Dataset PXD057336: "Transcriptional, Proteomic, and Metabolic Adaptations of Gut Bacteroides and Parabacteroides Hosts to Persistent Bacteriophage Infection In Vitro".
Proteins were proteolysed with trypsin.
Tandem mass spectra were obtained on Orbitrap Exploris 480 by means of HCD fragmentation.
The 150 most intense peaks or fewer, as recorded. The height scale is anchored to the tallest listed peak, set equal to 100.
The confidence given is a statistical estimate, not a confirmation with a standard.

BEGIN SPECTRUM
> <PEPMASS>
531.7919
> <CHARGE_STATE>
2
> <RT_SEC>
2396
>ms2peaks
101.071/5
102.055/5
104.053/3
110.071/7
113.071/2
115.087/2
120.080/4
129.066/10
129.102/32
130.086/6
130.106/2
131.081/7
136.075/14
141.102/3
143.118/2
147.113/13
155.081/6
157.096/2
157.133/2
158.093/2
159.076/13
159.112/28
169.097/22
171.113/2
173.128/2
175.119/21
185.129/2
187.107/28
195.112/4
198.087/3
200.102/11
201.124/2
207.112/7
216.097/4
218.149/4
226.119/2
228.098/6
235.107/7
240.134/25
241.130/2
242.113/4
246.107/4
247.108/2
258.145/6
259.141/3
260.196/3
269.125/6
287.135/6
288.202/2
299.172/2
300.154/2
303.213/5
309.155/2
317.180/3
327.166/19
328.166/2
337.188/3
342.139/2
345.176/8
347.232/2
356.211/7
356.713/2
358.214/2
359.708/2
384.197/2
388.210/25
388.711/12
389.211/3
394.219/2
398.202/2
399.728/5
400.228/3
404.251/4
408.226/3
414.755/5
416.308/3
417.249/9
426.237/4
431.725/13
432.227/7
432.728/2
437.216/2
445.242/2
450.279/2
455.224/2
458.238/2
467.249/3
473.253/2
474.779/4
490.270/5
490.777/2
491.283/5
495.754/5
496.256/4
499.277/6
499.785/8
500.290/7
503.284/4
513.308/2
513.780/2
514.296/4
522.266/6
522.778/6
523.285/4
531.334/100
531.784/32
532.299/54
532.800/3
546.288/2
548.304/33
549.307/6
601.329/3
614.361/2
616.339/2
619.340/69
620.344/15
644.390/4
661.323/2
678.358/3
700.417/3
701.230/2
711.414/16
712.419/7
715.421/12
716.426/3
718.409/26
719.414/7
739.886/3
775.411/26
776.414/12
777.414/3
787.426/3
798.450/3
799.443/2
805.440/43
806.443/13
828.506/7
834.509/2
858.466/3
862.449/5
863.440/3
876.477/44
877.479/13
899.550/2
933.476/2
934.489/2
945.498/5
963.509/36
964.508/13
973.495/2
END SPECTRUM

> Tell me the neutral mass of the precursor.
1061.569 Da, calculated as (m/z − 1.00728) × 2.

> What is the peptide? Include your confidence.
* VSASVAGSGSIK | 99%

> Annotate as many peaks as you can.
101.07 -> internal AG-CO; 129.07 -> internal AG; 129.10 -> y1-H2O; 130.09 -> y1-NH3; 130.11 -> y1-H2O 13C; 131.08 -> internal SA-CO; 143.12 -> internal VA-CO; 147.11 -> y1; 159.08 -> internal SA; 159.11 -> a2; 169.10 -> b2-H2O; 171.11 -> internal VA; 173.13 -> internal SI-CO; 187.11 -> b2; 198.09 -> internal AGS-H2O; 201.12 -> internal SI; 216.10 -> internal AGS; 228.10 -> internal SAS-H2O; 240.13 -> b3-H2O; 246.11 -> internal SAS; 258.15 -> b3; 260.20 -> y2; 317.18 -> a4; 327.17 -> b4-H2O; 328.17 -> b4-H2O 13C; 345.18 -> b4; 347.23 -> y3; 359.71 -> y8^2; 394.22 -> y9-H2O^2; 404.25 -> y4; 426.24 -> b5-H2O; 473.25 -> y11-H2O^2; 491.28 -> y5; 548.30 -> y6; 549.31 -> y6 13C; 601.33 -> y7-H2O; 619.34 -> y7; 620.34 -> y7 13C; 718.41 -> y8; 719.41 -> y8 13C; 787.43 -> y9-H2O; 805.44 -> y9; 806.44 -> y9 13C; 858.47 -> y10-H2O; 876.48 -> y10; 877.48 -> y10 13C; 945.50 -> y11-H2O; 963.51 -> y11; 964.51 -> y11 13C